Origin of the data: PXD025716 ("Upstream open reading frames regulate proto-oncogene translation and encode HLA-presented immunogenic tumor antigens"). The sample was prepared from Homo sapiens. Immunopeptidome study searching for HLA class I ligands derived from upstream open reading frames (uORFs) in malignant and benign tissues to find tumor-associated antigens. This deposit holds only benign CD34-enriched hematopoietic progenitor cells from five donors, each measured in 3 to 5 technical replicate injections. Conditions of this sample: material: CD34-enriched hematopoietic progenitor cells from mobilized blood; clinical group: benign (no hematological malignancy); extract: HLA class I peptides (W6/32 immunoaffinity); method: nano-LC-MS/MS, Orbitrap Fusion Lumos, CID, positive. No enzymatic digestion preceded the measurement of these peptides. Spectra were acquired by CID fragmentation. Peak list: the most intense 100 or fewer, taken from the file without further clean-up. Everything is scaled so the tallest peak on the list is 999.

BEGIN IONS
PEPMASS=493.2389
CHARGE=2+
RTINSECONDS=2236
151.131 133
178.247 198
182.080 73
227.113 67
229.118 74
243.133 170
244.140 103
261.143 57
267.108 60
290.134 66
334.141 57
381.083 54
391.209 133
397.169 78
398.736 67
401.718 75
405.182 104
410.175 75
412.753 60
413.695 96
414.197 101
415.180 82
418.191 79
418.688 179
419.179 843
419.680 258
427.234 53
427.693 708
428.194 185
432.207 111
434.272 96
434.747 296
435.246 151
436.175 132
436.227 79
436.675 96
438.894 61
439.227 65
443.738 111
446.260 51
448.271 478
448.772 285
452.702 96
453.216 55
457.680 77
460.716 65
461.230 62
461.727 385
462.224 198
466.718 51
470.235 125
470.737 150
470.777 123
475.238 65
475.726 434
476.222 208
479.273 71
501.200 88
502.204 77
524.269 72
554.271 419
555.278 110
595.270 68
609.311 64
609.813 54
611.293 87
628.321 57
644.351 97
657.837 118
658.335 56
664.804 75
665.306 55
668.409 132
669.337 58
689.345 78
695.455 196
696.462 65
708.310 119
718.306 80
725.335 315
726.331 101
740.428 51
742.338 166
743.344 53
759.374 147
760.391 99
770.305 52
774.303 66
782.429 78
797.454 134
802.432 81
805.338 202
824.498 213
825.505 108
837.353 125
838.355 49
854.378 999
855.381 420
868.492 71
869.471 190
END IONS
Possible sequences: {"SRFYGNEL": "near certain"}
PTMs: none | Mass error: -3.3 ppm | Share of listed intensity explained: 41% | Cleavages seen: 6 of 7 | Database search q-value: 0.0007 | Taxon: Homo sapiens | Measured neutral mass: 984.463 Da | Order not fixed by the main ion series: S1-R2
Assigned peaks: b2-NH3 at 227.113, y2-H2O at 243.133, b2 at 244.140, y2 at 261.143, b3 at 391.209, y4-H2O at 414.197, y4-NH3 at 415.180, b7-H2O²⁺ at 418.688, b7-NH3²⁺ at 419.179, b7-NH3²⁺ isotope at 419.680, b7²⁺ at 427.693, b7²⁺ isotope at 428.194, y4 at 432.207, b4 at 554.271, b4 isotope at 555.278, y5 at 595.270, b5 at 611.293, b6-NH3 at 708.310, b6 at 725.335, y6 at 742.338, y6 isotope at 743.344, b7-NH3 at 837.353, b7-NH3 isotope at 838.355, b7 at 854.378, b7 isotope at 855.381